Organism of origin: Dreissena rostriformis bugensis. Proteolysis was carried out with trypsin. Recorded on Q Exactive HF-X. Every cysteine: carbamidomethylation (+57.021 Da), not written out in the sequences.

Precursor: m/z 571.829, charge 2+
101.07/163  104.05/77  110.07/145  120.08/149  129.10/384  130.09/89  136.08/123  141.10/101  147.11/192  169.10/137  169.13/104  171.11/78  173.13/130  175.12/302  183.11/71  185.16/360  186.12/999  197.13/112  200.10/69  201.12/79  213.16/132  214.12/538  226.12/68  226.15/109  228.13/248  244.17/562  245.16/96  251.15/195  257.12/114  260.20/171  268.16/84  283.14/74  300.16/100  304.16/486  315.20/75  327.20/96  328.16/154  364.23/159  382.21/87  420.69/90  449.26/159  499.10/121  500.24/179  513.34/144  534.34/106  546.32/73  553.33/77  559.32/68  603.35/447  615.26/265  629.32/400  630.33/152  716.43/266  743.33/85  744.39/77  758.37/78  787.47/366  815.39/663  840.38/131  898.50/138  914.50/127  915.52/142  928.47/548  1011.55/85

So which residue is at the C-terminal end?
Lysine, K.

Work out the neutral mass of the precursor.
Taking the proton mass 1.00728 off the m/z and then multiplying by 2 gives 1141.643 Da.

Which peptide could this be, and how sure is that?
AGVQALGGTGALK
Probability: 99%

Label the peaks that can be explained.
y7 at 603.35; y1-H2O at 129.10; y9 at 787.47; y8 at 716.43; b3 at 228.13; y1 at 147.11; y2 at 260.20; a2 at 101.07; y10-H2O 2+ at 449.26; y10 at 915.52; y10-NH3 at 898.50; y1-NH3 at 130.09; y6 at 546.32

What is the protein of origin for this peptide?
Aspartate aminotransferase (DPMN_164092, A0A9D4ESB0, Dreissena polymorpha), residues 100 to 112; number of other genes with the same peptide: 1.

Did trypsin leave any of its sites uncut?
Missed cleavages: none.

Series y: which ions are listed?
y1, y2, y6, y7, y8, y9 and y10.

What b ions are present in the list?
b3.